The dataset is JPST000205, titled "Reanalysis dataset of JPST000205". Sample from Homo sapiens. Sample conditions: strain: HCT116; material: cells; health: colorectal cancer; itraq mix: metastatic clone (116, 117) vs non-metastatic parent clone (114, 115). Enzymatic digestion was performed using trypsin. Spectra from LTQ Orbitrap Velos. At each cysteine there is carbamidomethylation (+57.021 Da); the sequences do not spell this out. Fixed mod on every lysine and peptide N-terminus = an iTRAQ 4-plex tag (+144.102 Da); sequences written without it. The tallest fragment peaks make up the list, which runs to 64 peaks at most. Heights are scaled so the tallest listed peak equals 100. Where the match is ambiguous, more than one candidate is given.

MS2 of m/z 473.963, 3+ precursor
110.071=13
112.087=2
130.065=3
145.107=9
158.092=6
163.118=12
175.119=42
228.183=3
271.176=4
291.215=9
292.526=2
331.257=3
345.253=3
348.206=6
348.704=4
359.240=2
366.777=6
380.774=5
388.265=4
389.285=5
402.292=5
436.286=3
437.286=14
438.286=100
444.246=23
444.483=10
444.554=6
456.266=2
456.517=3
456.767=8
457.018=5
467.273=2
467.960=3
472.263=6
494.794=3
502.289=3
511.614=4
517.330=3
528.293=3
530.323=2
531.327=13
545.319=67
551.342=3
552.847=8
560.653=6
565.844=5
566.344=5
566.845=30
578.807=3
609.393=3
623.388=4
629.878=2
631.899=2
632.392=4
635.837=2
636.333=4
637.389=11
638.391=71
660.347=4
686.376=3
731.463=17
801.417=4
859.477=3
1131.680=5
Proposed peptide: KKADWALR
Reliability: 0.99
Modifications: only the fixed ones
Chemical formula: C57[13C]9H110N17[15N]3O14
Bond coverage: 7 of 7
Order not shown by the fragments: none
Explained peaks: 175.12 y1, 359.24 y3, 545.32 y4, 660.35 y5, 502.29 y7++, 345.25 b2++, 380.77 b3++, 438.29 b4++, 531.33 b5++, 566.85 b6++, 623.39 b7++, 158.09 y1-NH3, 271.18 y2-NH3, 528.29 y4-NH3, 467.96 p-H2O+++, 112.09 R-NH3 immonium